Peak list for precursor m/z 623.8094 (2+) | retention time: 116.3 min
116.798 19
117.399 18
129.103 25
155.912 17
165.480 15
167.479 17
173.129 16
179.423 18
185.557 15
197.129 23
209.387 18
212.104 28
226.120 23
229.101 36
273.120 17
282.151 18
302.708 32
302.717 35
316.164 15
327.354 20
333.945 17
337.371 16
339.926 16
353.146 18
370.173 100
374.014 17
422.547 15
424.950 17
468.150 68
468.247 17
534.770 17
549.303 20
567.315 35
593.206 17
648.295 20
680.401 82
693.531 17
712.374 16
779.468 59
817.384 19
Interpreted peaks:
mz,ion
197.129,b2+
273.120,y3-H3PO4+
370.173,y4-H3PO4+
468.150,y4+
468.247,int. PQLE
549.303,b5-H2O+
567.315,b5+
680.401,b6+
779.468,b7+
Best match: VPQLEIVPNS[+79.9663]A
Reliability: high, 99%
Runners-up: none in contention
Modified residues: phosphorylation on S10 | Calculated mass: 1245.6006 Da | Precursor mass error: +2.9 ppm | Explained intensity: 41% | Bond coverage: 4 of 10 | Organism: Bos taurus | Termini: one end was not made by the enzyme | Order taken from the database: V1-P2, Q3-E5, P8-A11

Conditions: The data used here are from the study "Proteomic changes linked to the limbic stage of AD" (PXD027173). The analysed material came from Homo sapiens. Sample details: material: brain tissue, perirhinal cortex; clinical group: Alzheimer's disease (Braak stage III-IV); extract: Fe(III)-IMAC phosphopeptide enrichment. Digestion of the proteins employed trypsin. MS instrument: Q Exactive HF | fragmentation: HCD.